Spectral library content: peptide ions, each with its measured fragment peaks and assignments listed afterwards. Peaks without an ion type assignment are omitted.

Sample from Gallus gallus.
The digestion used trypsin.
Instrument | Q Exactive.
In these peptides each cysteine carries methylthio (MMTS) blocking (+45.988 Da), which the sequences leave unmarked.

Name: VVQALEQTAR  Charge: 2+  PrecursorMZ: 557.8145
BEGIN PEAKS
101.072 = 41 "Imm-Q"
112.087 = 3 "Imm-R-NH3"
171.148 = 93 "a2"
175.119 = 29 "y1"
200.104 = 14 "int. QA"
215.141 = 4 "int. LE-CO"
228.134 = 14 "int. VQ"
243.135 = 7 "int. LE"
246.153 = 9 "y2"
313.186 = 5 "int. QAL"
330.177 = 2 "y3-NH3"
347.204 = 12 "y3"
398.240 = 7 "b4"
449.741 = 62 "y8-H2O²⁺"
458.238 = 5 "y4-NH3"
475.263 = 35 "y4"
586.293 = 8 "y5-H2O"
604.305 = 51 "y5"
717.389 = 60 "y6"
788.426 = 100 "y7"
899.461 = 32 "y8-NH3"
916.484 = 90 "y8"
1015.554 = 6 "y9"
END PEAKS
P(correct): 99%